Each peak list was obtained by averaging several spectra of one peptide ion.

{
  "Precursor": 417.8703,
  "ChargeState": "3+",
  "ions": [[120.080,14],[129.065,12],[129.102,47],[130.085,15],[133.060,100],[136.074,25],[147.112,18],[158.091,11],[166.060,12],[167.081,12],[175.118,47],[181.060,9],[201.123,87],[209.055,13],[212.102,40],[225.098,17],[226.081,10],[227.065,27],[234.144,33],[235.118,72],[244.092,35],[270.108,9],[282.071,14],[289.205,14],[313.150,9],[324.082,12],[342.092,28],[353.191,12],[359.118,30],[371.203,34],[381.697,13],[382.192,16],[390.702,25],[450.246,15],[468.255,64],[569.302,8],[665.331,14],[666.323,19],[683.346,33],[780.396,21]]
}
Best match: DQDLPNTPHSK
P(correct): 0.99
Close rivals: none in contention
Modified residues: none
Chemical formula: C52H82N16O20
Share of listed intensity explained: 63%
Backbone bonds with an ion: 9 of 10
From protein: Desmocollin-1 (DSC1, Q08554)
Species: Homo sapiens
Assignments: {"129.102": "y1-H2O", "130.085": "y1-NH3", "147.112": "y1", "212.102": "internal PN", "225.098": "internal HS", "226.081": "b2-H2O", "227.065": "b2-NH3", "234.144": "y2", "235.118": "internal PH", "244.092": "b2", "313.150": "internal PNT", "342.092": "b3-NH3", "353.191": "y3-H2O", "359.118": "b3", "371.203": "y3", "381.697": "y7-H2O^2", "382.192": "y7-NH3^2", "390.702": "y7^2", "450.246": "y4-H2O", "468.255": "y4", "569.302": "y5", "665.331": "y6-H2O", "666.323": "y6-NH3", "683.346": "y6", "780.396": "y7"}

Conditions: The sample material stems from Homo sapiens. Dissociation method: HCD.